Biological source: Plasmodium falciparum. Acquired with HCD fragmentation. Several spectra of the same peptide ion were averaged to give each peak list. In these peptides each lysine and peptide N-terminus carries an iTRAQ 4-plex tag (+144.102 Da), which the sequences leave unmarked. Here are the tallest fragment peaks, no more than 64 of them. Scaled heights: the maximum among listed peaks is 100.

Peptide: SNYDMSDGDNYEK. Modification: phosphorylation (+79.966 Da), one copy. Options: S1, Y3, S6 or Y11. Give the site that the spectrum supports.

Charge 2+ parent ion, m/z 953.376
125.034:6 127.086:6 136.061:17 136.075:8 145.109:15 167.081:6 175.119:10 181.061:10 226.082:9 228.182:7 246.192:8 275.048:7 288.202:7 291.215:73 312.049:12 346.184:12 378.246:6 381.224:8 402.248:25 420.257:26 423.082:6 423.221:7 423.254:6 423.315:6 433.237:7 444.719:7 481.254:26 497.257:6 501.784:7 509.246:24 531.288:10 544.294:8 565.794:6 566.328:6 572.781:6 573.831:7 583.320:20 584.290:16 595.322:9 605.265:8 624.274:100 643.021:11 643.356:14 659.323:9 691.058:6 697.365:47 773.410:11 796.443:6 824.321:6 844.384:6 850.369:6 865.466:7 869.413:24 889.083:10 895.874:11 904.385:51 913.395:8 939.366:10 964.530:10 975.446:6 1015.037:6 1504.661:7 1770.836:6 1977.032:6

Ion(s) b3 at 509.246 and b4 at 624.274: match for S6, no match for Y3. Looking at b2 at 346.184, b3 at 509.246 and b4 at 624.274, the match is with S6, not with S1. The observation of y3 at 583.320, y4 at 697.365 and y6 at 869.413 is consistent with S6 and inconsistent with Y11. The site is S6: SNYDMS(+79.97)DGDNYEK.

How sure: near certain
Peak annotations: 136.075 (Y immonium) | 145.109 (whole tag) | 291.215 (y1) | 346.184 (b2) | 402.248 (y2-18) | 420.257 (y2) | 481.254 (a3) | 509.246 (b3) | 583.320 (y3) | 624.274 (b4) | 697.365 (y4) | 869.413 (y6) | 904.385 (parent-98(2+)) | 939.366 (b7-98)